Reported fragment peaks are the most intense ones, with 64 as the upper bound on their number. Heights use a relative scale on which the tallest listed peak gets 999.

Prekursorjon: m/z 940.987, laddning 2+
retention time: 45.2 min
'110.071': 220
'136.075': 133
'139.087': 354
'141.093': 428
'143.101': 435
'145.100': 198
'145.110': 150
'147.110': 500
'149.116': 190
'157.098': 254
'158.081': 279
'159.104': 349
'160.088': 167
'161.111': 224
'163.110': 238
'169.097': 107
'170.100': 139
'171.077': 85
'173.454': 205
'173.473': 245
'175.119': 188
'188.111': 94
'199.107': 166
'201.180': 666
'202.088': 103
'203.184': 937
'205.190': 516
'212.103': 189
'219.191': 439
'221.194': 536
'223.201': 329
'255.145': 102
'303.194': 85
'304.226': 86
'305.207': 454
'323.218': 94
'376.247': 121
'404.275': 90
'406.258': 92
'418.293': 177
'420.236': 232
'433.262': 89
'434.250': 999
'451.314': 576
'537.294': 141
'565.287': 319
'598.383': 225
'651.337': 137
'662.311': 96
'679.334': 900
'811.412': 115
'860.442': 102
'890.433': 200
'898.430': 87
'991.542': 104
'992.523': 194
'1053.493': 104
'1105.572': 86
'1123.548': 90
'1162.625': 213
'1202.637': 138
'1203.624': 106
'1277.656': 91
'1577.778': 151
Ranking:
1. [+304.2054]-EMNPNYTEFK[+304.2054] (99%)
Chemical formula: C70[13C]14H129N19[15N]2O25S
Cleavages seen: 8 of 9
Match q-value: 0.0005
Protein match: Glycogen synthase kinase-3 beta (GSK3B, A0A0B8S076)
Protein positions: 283-292
Organism: Sus scrofa
Precursor neutral mass: 1879.959 Da
Stretches of unproven order: T7-E8
Marked peaks: 136.075 imm. Y; 406.258 a1; 434.250 b1; 451.314 y1; 537.294 a2; 565.287 b2; 598.383 y2; 651.337 a3; 662.311 b3-NH3; 679.334 b3; 890.433 b5; 991.542 y5; 1053.493 b6; 1105.572 y6; 1202.637 y7

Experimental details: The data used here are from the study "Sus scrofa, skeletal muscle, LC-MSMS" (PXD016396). Source organism: Sus scrofa domesticus. Sample details: run type: fraction series; strain: Duroc x Landrace x Large White crossbred; material: longissimus dorsi skeletal muscle; multiplexed diets: control (1.31% lysine), lysine deficiency (0.83% lysine), lysine rescue, pooled reference; fraction: 10. Proteins were subjected to digestion with trypsin. Instrument and fragmentation method: Orbitrap Fusion, HCD.